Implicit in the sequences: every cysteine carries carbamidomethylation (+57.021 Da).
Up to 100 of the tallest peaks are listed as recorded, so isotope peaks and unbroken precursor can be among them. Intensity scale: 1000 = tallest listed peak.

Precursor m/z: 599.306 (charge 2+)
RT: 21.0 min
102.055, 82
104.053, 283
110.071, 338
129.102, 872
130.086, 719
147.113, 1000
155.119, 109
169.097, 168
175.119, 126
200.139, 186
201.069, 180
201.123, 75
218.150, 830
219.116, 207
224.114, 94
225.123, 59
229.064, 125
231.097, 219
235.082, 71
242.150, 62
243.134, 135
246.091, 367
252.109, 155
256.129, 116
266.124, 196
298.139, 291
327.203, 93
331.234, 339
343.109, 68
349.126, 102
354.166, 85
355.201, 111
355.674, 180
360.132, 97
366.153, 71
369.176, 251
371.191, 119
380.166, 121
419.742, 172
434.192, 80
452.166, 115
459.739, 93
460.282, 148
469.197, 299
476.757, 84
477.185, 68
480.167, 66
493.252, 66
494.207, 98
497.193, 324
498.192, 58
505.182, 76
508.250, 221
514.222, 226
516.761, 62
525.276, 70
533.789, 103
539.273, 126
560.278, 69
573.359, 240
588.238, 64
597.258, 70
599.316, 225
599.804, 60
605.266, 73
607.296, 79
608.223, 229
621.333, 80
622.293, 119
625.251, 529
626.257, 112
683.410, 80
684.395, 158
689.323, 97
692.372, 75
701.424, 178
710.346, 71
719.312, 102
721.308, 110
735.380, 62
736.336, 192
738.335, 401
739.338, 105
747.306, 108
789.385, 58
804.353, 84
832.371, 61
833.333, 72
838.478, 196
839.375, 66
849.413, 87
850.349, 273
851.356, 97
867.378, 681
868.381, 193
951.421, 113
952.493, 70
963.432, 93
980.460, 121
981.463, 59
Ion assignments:
imm. E: 102.055
imm. M: 104.053
imm. H: 110.071
y1-H2O: 129.102
y1-NH3: 130.086
y1: 147.113
y2-H2O: 200.139
y2-NH3: 201.123
y2: 218.150
int NH-CO: 224.114
int LE-H2O: 225.123
b2-NH3: 229.064
int QL: 242.150
int LE: 243.134
b2: 246.091
int NH: 252.109
int HQ: 266.124
y3: 331.234
b3-NH3: 343.109
b3: 360.132
int NNH: 366.153
int QLE: 371.191
int NHQ: 380.166
y7++: 419.742
b7++: 434.192
a4: 469.197
b4-NH3: 480.167
int NHQL: 493.252
int NNHQ: 494.207
b4: 497.193
int HQLE: 508.250
y9-NH3++: 525.276
y9++: 533.789
y5: 573.359
a5: 597.258
b5-NH3: 608.223
b5: 625.251
b5 isotope: 626.257
y6-H2O: 683.410
y6-NH3: 684.395
y6: 701.424
b6-NH3: 721.308
b6: 738.335
b6 isotope: 739.338
y7: 838.478
b7-NH3: 850.349
b7-NH3 isotope: 851.356
b7: 867.378
b7 isotope: 868.381
b8-NH3: 963.432
b8: 980.460
b8 isotope: 981.463
Candidate: MNNHQLELAK 0.99
Modified residues: none; Chemical formula: C50H84N16O16S; Calculated mass: 1196.5972 Da; Bonds covered: 9 of 9; Observed mass: 1196.597 Da; Residues the ladder does not order: none

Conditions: Sample details: run type: standard. The peptide ions were fragmented by HCD. Source: synthetic peptides.